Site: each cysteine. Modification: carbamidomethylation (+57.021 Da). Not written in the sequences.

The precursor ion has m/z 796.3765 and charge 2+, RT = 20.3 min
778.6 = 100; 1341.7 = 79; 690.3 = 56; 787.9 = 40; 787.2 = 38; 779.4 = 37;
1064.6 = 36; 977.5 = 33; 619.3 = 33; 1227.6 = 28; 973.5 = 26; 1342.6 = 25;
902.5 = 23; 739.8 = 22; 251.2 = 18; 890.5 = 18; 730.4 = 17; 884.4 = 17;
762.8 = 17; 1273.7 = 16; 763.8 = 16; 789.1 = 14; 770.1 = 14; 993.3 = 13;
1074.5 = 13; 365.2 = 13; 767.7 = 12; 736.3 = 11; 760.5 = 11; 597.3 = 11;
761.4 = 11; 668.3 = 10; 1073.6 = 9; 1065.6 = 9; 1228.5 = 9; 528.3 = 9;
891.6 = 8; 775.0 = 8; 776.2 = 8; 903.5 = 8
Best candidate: LHNYSSTVAGQN(deam)SGR
Confidence in the match: fairly high, 85%
Lower-ranked matches: LHNYSSTVAGQ(deam)NSGR (very low, 10%)
Localization is not certain.
Calculated monoisotopic mass: 1590.7386 Da; Explained intensity: 57%; Bonds covered: 9 of 14; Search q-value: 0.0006; Organism: Mus musculus
Peak assignments (best match): b2 at 251.2; b3 at 365.2; b4 at 528.3; b5-H2O at 597.3; y6 at 619.3; y7 at 690.3; y14^2 at 739.8; p-H2O^2 at 787.9; b8-H2O at 884.4; y9 at 890.5; y9 M+1 at 891.6; b8 at 902.5; b8 M+1 at 903.5; b9 at 973.5; y10 at 977.5; y11 at 1064.6; y11 M+1 at 1065.6; y12 at 1227.6; y12 M+1 at 1228.5; b12 at 1273.7; y13 at 1341.7

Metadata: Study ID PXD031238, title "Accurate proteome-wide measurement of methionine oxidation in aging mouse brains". This one is from Mus musculus. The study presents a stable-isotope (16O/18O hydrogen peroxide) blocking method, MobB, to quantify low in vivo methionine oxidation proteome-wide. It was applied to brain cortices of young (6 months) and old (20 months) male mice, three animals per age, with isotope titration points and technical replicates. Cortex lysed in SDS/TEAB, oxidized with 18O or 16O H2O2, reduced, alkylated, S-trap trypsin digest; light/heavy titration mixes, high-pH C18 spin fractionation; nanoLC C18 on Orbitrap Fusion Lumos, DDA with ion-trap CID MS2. Sample details: strain: C57BL/6; material: brain cortex. The proteins underwent trypsin digestion. The instrument in this experiment was Orbitrap Fusion Lumos; ions were fragmented by CID. Fragment tolerance: 0.5 m/z.